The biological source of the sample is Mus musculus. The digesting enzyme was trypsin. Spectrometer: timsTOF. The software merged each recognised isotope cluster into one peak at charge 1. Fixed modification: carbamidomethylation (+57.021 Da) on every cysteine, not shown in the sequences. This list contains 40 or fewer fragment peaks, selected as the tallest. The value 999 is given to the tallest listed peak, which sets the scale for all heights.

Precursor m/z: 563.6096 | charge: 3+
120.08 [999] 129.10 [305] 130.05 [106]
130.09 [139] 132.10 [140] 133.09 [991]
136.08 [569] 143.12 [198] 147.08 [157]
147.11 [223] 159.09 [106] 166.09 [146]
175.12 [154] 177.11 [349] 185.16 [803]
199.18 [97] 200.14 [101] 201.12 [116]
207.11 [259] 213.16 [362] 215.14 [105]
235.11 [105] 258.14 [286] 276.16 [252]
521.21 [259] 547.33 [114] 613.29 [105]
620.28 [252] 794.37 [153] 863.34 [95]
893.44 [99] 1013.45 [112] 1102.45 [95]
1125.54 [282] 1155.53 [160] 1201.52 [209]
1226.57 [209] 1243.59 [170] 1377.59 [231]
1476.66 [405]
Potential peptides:
- VLVGANFEEVAFDEK plus a sodium ion in place of a proton (+21.982 Da), site not determined (weak, 40%)
Marked peaks: imm. F (120.08), y1-H2O (129.10), y1-NH3 (130.09), y1 (147.11), a2 (185.16), b2 (213.16), y2-H2O (258.14), y2 (276.16), y12 (1377.59), y13 (1476.66)